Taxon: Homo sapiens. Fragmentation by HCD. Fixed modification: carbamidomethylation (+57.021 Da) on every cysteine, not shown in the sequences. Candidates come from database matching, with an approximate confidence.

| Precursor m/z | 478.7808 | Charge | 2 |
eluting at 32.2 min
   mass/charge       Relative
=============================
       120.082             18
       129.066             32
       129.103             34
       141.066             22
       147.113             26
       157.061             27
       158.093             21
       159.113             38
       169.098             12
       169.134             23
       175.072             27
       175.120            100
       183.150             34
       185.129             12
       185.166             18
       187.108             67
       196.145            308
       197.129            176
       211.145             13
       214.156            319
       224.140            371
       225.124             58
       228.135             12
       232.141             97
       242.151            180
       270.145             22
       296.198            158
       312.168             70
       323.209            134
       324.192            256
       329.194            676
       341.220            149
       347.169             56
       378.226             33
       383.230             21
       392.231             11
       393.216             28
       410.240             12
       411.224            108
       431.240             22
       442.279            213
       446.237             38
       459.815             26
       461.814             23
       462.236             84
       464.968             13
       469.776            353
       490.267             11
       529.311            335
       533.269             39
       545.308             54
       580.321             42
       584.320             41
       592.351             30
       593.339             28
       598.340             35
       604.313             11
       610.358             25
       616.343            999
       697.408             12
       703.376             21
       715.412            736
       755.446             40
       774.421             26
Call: QLVSSLPGR
Assignment confidence: 99%
Mods: none
Chemical formula: C41H73N13O13
Calculated mass: 955.5451 Da
Precursor mass error: +2.1 ppm
Explained intensity: 77%
Backbone bonds with an ion: 7 of 8
Source protein: Tectonin beta-propeller repeat-containing protein 2 (TECPR2, O15040)
Protein positions: 105-113
Neutral mass: 955.547 Da
Order not fixed by the main ion series: Q1-L2
Explained peaks: 157.061 [SS-18 internal], 158.093 [y1-17], 159.113 [VS-28 internal], 169.098 [VS-18 internal], 175.072 [SS internal], 175.120 [y1], 183.150 [LP-28 internal], 187.108 [VS internal], 211.145 [LP internal], 214.156 [a2], 224.140 [b2-18], 225.124 [b2-17], 232.141 [y2], 242.151 [b2], 312.168 [y3-17], 323.209 [b3-18], 324.192 [b3-17], 329.194 [y3], 341.220 [b3], 410.240 [b4-18], 411.224 [b4-17], 442.279 [y4], 469.776 [prec-18^2+], 529.311 [y5], 610.358 [b6-18], 616.343 [y6], 697.408 [y7-18], 715.412 [y7]